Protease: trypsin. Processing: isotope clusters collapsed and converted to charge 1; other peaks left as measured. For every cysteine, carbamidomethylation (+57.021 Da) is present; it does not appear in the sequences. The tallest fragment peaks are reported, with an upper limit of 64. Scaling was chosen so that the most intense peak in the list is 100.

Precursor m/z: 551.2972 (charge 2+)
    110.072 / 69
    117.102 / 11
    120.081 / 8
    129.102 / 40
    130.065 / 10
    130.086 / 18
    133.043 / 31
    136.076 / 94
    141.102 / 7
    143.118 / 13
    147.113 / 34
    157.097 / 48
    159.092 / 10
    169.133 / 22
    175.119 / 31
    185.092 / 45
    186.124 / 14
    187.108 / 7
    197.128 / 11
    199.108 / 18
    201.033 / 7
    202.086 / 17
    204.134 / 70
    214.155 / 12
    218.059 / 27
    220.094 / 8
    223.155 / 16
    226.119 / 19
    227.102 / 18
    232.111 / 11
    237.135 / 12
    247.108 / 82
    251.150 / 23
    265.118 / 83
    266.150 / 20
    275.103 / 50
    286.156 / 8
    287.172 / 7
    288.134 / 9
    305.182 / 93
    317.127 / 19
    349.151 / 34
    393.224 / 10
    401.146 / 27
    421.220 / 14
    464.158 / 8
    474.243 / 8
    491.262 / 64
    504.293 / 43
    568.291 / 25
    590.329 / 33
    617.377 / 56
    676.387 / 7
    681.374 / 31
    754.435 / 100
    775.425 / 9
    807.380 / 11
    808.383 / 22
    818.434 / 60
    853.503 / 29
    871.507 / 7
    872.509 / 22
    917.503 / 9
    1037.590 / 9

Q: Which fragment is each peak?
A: y1+ (175.12), y4+ (568.29), y6+ (818.43), y7+ (917.50), b2+ (185.09), b4+ (421.22), b6+ (681.37), y4-CH4SO+ (504.29), y5-CH4SO+ (617.38), y6-CH4SO+ (754.44), y7-CH4SO+ (853.50), b3-H2O+ (266.15), a2+ (157.10), a4+ (393.22), imm H (110.07), imm F (120.08)

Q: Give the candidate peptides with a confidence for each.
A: {"SPVHLFM[Oxidation]VR": "99%"}

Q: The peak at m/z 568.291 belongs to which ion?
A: At m/z 568.291: y4+, corresponding to the last 4 residues (FMVR), charge 1+.

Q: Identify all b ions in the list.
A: b2, b4 and b6.

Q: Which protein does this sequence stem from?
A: 26S proteasome non-ATPase regulatory subunit 2 (LOC118269022, A0A2H1VIA1, Spodoptera frugiperda), residues 774 to 782 (other genes whose proteins hold it: 1).

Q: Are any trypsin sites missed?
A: Missed cleavages: none.